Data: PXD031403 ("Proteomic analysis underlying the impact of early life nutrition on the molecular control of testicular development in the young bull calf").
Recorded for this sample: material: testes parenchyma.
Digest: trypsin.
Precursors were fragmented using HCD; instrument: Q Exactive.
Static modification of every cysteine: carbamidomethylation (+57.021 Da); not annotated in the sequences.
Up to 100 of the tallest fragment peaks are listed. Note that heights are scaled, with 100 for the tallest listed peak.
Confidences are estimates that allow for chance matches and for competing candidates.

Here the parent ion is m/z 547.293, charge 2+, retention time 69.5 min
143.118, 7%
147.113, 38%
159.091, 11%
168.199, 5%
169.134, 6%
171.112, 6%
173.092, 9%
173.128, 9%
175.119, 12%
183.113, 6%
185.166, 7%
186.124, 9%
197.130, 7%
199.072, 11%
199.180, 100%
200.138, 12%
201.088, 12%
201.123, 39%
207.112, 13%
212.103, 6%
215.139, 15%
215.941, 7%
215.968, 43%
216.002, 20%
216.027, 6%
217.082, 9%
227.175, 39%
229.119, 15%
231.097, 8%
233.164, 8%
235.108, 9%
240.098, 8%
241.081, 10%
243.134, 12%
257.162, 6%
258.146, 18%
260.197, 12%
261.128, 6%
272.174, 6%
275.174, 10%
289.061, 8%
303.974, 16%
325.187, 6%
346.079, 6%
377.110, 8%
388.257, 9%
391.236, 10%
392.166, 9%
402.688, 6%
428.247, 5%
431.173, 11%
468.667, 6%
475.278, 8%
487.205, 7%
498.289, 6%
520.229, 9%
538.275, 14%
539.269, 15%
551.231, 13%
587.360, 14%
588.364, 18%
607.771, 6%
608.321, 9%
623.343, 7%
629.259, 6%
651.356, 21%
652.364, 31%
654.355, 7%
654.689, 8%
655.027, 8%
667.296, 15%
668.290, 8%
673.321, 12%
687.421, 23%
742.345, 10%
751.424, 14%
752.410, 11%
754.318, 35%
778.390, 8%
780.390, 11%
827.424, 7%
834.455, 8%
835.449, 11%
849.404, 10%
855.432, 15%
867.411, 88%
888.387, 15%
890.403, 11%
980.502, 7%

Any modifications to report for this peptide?
No modifications to list.

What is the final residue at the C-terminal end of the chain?
The residue is lysine (K).

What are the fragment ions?
147.113 -> y1 +K; 520.229 -> y4 +DEE; 667.296 -> y5 +F; 754.318 -> y6 +S; 867.411 -> y7 +L; 980.502 -> y8 +I; 227.175 -> b2 +LI; 258.146 -> y2-H2O; 849.404 -> y7-H2O; 199.180 -> a2

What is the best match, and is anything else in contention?
LILSFDEEK, confident, 99%